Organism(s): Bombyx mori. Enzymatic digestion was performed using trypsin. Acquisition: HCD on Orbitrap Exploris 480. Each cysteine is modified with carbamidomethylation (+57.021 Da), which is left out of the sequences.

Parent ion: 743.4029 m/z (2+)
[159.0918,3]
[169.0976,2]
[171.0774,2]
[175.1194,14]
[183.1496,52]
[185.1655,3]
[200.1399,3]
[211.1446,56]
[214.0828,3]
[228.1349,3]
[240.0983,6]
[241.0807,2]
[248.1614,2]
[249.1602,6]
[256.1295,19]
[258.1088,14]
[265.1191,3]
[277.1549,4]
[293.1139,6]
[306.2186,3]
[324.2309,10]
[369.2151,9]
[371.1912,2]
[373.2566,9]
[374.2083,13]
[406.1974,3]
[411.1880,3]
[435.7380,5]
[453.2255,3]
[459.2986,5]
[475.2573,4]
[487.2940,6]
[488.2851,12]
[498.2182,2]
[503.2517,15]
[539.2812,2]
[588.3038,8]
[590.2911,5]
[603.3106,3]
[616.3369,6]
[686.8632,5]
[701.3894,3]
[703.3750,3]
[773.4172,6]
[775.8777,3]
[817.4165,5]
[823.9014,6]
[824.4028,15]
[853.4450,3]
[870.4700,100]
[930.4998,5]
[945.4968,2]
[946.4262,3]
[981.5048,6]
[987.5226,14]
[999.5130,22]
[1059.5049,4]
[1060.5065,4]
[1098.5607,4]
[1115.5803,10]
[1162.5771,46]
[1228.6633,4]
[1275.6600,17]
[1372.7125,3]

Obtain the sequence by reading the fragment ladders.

With a charge of 2+, the precursor at m/z 743.4029 amounts to 1484.791 Da as a neutral molecule.

The y series goes from the C-terminus, and its starting value is water plus a proton (19.018):
y1 175.1194: +156.1016 = R
y3 373.2566: +198.1372 = a mass that would fit V + V
y4 488.2851: +115.0285 = D
y5 603.3106: +115.0255 = D
y7 773.4172: +170.1066 = a gap that fits A + V, or G + L/I (order open)
y8 870.4700: +97.0528 = P
y9 999.5130: +129.0430 = E
y10 1162.5771: +163.0641 = Y
y11 1275.6600: +113.0829 = L/I
y12 1372.7125: +97.0525 = P
The whole peptide (MH+) lies 113.09 above the last y ion, matching L/I

b series, N-terminal end first, starting from the mass of a proton (1.007):
b2 211.1446: +210.1373 = a gap that fits L/I + P (order open)
b3 324.2309: +113.0863 = L/I
b4 487.2940: +163.0631 = Y
b5 616.3369: +129.0429 = E

These steps get as far as LPLYEP(170.1066 Da)DD(198.1372 Da)R, leaving the gaps open. L is written for L/I.

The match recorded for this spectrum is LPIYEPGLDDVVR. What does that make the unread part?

The gap of 170.1066 is GL, calculated 170.106.
The gap of 198.1372 is VV, calculated 198.137.
Calculated mass 1484.787 Da; observed 1484.791 Da.

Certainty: 99%
Matched peaks:
- y1, 175.1194
- a2, 183.1496
- b2, 211.1446
- internal IY-CO, 249.1602
- internal YE-CO, 265.1191
- internal IY, 277.1549
- internal YE, 293.1139
- b3-H2O, 306.2186
- b3, 324.2309
- y3, 373.2566
- internal PIY, 374.2083
- internal IYE, 406.1974
- y8++, 435.7380
- a4, 459.2986
- b4, 487.2940
- y4, 488.2851
- internal PGLDD, 498.2182
- internal PIYE, 503.2517
- y5, 603.3106
- b5, 616.3369
- y12++, 686.8632
- y7, 773.4172
- y8-NH3, 853.4450
- y8, 870.4700
- y9-H2O, 981.5048
- y9, 999.5130
- y10, 1162.5771
- y11, 1275.6600
- y12, 1372.7125